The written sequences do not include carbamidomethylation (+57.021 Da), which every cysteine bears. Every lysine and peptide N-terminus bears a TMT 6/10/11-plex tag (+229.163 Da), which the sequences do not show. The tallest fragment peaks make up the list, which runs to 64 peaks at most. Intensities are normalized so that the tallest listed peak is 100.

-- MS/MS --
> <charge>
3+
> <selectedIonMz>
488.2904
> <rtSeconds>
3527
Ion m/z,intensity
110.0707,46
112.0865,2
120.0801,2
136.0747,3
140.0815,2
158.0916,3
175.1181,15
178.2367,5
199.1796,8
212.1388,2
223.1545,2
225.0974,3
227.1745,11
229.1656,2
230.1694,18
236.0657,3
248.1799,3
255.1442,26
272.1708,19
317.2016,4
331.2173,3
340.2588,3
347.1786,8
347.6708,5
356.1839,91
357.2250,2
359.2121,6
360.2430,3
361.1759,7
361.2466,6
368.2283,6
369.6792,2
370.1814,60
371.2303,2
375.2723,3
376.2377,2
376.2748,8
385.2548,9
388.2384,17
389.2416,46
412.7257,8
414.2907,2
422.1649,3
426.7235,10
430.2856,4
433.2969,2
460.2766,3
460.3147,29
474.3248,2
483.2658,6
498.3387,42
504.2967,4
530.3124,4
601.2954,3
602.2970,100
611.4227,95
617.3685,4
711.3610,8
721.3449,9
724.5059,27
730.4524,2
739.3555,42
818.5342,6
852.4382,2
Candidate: EQDHIIIIPR [99%]
Formula: C63[13C]4H112N17[15N]O18
Theoretical neutral mass: 1461.8507 Da
Intensity explained: 66%
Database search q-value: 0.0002
From protein: Class II aldolase/adducin N-terminal domain-containing protein (ADD3, A0ABI7W459)
Residues: 168-177
Residues whose order the peaks leave open: Q2-D3
Interpreted peaks: b3 (602.2970), y5 (611.4227), b4 2+ (370.1814), immonium H (110.0707), b4 (739.3555), y4 (498.3387), y6 (724.5059), y2-NH3 (255.1442), y2 (272.1708), whole tag (230.1694), y1 (175.1181), internal-II (227.1745), b5 2+ (426.7235), y3 (385.2548), b4-H2O (721.3449), internal-II-CO (199.1796), a4 (711.3610), b4-H2O 2+ (361.1759), b6 2+ (483.2658), y3-NH3 (368.2283), b1 (359.2121), internal-III (340.2588), y1-NH3 (158.0916), a1 (331.2173), b5 (852.4382), immonium R-NH3 (112.0865)

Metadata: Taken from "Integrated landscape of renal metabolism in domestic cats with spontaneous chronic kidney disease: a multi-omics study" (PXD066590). The sample was taken from Felis catus. Sample details: material: kidney cortex. The proteins were cleaved with trypsin. Acquired on Orbitrap Fusion Lumos.